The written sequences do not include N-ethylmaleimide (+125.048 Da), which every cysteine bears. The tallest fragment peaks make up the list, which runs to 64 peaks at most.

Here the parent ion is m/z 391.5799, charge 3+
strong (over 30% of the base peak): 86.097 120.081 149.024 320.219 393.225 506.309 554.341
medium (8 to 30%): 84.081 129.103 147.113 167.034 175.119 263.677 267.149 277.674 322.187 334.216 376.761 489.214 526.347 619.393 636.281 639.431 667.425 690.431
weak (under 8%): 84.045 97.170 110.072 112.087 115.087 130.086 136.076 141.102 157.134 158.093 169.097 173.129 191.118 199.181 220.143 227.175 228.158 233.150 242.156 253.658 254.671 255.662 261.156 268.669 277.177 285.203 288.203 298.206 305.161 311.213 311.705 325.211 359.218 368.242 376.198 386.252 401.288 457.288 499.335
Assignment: RKTPAILAFR
Certainty: 99%
Other contenders: n/a
Mods: none
Elemental formula: C54H93N17O12
Error: -0.9 ppm
Share of listed intensity explained: 63%
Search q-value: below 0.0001
Measured neutral mass: 1171.718 Da
Interpreted peaks:
86.097,immonium L/I
506.309,y4+
393.225,y3+
120.081,immonium F
554.341,b5+
277.674,b5++
619.393,y5+
175.119,y1+
334.216,b6++
667.425,b6+
322.187,y2+
639.431,a6+
526.347,a5+
690.431,y6+
84.081,immonium K-NH3
169.097,int. PA
305.161,y2-NH3+
141.102,int. PA-CO
199.181,int. IL-CO
268.669,b5-H2O++
386.252,b3+
253.658,y4++
285.203,b2+
158.093,y1-NH3+
112.087,immonium R-NH3
242.156,b4++
368.242,b3-H2O+
325.211,b6-H2O++
233.150,b4-H2O++
376.198,y3-NH3+
227.175,int. IL

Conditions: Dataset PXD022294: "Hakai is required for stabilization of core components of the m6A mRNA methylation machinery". Sample species: Drosophila melanogaster. Conditions of this sample: strain: S2R+; material: cells; genotype: control knockdown (lacZ dsRNA). The sample was digested using trypsin. Spectra were acquired by HCD fragmentation; the instrument was Q Exactive Plus.